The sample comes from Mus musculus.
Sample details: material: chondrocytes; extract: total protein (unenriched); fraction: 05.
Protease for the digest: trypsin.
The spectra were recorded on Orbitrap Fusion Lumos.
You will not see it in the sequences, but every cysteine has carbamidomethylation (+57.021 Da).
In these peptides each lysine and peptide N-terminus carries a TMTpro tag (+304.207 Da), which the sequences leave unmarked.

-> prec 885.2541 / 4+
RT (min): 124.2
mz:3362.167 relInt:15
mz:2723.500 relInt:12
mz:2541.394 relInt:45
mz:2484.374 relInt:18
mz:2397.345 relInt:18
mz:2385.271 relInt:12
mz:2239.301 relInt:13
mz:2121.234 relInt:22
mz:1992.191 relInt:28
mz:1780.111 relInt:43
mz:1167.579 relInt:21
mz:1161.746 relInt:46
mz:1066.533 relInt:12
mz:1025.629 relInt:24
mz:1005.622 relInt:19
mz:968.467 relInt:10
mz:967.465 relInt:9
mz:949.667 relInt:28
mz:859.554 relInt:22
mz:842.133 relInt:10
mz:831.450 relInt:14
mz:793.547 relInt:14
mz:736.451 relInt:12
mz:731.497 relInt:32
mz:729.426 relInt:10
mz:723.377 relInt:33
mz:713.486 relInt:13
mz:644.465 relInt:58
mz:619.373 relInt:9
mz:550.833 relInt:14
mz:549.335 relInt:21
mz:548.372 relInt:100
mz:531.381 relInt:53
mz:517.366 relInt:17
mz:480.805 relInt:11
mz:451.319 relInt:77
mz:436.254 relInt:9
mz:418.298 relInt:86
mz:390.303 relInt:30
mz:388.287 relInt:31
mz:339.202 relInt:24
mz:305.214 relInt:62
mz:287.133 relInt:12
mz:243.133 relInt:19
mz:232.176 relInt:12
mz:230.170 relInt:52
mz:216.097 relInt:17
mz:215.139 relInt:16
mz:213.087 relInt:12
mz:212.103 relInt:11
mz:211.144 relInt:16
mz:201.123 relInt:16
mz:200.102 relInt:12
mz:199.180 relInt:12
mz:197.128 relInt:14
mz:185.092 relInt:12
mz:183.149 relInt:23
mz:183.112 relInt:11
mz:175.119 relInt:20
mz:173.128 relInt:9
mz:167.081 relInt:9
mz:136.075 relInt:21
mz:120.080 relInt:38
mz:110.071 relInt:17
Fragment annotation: 451.319 is y1 +K, 548.372 is y2 +P, 736.451 is y4 +ST, 418.298 is b1 +I, 531.381 is b2 +L, 644.465 is b3 +L, 731.497 is b4 +S, 859.554 is b5 +Q, 713.486 is b4-H2O, 390.303 is a1, 287.133 is QAS internal, 339.202 is PLQ internal, 305.214 is tag ion
Hits:
1. ILLSQTTGM[Oxidation]AIPLQASSLDDISLLSTPK | 90%
PTMs: oxidation on M9; Molecular formula: C144[13C]14H271N33[15N]4O50S; Theoretical neutral mass: 3536.9872 Da; Bonds covered: 8 of 27; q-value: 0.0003; Neutral mass: 3536.987 Da